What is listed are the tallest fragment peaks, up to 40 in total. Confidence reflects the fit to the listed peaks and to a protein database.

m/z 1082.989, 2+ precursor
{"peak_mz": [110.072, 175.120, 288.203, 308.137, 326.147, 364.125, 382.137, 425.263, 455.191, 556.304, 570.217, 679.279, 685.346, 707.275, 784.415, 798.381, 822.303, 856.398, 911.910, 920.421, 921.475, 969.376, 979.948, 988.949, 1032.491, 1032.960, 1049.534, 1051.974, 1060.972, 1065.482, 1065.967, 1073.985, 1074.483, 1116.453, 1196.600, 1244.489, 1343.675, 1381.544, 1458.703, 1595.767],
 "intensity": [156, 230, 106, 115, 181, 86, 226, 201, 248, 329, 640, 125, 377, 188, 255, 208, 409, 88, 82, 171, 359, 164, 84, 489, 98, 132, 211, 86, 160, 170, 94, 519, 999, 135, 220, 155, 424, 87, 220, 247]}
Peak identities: parent-NH3 2+ 1074.48, b5 570.22, parent-H2O 2+ 1073.99, y15 2+ 988.95, y10 1343.68, b7 822.30, y5 685.35, y7 921.48, y4 556.30, y6 784.42, b4 455.19, y12 1595.77, y1 175.12, int(HED) 382.14, y9 1196.60, y11 1458.70, y8 1049.53, y12 2+ 798.38, y3 425.26, b6 707.28, b3 326.15, y14 2+ 920.42, b8 969.38, immonium H 110.07, b10 1244.49, b9 1116.45, a6 679.28, b3-H2O 308.14, y2 288.20, b11 1381.54, int(HED-H2O) 364.13, y15-H2O 2+ 979.95, y14-NH3 2+ 911.91
Best hit: TSHEDHDFFQHVEMHLR (very high)
PTMs: none; Chemical formula: C94H133N29O29S; Monoisotopic mass: 2163.9545 Da; Share of listed intensity explained: 91%; Backbone bonds with an ion: 15 of 16; From protein: Splicing factor 3B subunit 3 (SF3B3, Q15393); Location: 1133-1149; Species: Homo sapiens; Neutral mass: 2163.963 Da

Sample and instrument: Sample origin: Homo sapiens. Which fragmentation method? HCD.